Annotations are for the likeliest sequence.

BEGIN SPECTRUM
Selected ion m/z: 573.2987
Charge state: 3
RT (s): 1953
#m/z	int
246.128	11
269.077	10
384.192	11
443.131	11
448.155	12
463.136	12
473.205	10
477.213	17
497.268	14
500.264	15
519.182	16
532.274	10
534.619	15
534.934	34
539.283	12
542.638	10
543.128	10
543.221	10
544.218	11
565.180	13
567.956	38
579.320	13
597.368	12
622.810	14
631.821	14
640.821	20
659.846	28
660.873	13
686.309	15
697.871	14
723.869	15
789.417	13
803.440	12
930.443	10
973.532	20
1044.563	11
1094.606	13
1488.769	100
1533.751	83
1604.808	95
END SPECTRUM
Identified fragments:
973.53  y10
1044.56  y11 +A
579.32  y12²⁺ +L
723.87  y14²⁺ +EC[Carbamidomethyl]
1533.75  y15 +S
1604.81  y16 +A
543.22  b5-H2O
Proposed peptides:
1) LASEC[Carbamidomethyl]LAAAKEEGAAVK [very likely, 90%]
Precursor error: +1.5 ppm; Bonds covered: 6 of 16; Protein: Small ribosomal subunit protein uS7 (rpsG, A5FMY4); Residues: 122-138; Observed mass: 1716.874 Da; Residues whose order the peaks leave open: E4-C5, A8-K17

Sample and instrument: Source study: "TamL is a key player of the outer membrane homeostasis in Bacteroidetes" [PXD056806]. The sample was sourced from Flavobacterium johnsoniae. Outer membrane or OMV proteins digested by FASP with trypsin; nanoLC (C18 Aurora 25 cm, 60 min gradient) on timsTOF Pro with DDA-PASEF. Recorded for this sample: medium: CYE medium. Proteins were digested with trypsin. The mass spectrometer used for acquisition was timsTOF Pro.